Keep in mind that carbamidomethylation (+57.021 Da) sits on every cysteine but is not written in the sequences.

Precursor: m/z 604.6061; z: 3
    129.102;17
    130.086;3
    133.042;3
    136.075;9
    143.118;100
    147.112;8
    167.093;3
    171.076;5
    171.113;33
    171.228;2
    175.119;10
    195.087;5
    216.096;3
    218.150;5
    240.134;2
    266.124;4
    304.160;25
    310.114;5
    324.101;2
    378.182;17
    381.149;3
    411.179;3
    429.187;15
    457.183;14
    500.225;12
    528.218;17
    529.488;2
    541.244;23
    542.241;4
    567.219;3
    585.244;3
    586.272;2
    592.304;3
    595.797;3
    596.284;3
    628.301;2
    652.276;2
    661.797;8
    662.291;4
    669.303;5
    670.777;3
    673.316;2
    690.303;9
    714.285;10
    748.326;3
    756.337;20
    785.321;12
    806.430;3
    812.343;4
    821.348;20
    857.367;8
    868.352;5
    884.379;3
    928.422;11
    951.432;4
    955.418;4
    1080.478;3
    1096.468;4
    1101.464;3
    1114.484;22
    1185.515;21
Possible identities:
1. AVFDGHAGEATSQYCAK - 0.99
Modified residues: only the fixed ones | Elemental formula: C77H114N22O27S | Calculated mass: 1810.7944 Da | Explained intensity: 73% | Backbone bonds with an ion: 13 of 16 | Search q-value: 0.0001 | Species: Toxoplasma gondii | Observed mass: 1810.796 Da
Annotated peaks: 129.10: y1-H2O | 130.09: y1-NH3 | 133.04: immonium C(cam) | 136.08: immonium Y | 143.12: a2 | 147.11: y1 | 167.09: int GH-CO | 171.11: b2 | 195.09: int GH | 216.10: int SQ | 218.15: y2 | 266.12: int GHA | 310.11: int DGH | 324.10: int YC | 378.18: y3 | 381.15: int DGHA | 429.19: y7++ | 457.18: int FDGH | 541.24: y4 | 652.28: y5-NH3 | 661.80: y12++ | 669.30: y5 | 690.30: y13++ | 756.34: y6 | 812.34: y15-H2O++ | 821.35: y15++ | 857.37: y7 | 884.38: b9 | 928.42: y8 | 955.42: b10 | 1096.47: y10-H2O | 1114.48: y10 | 1185.52: y11

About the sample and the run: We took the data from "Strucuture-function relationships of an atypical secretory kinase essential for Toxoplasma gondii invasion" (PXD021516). This sample is of Toxoplasma gondii GT1 origin. Cleavage enzyme: trypsin. The instrument used was Q Exactive Plus.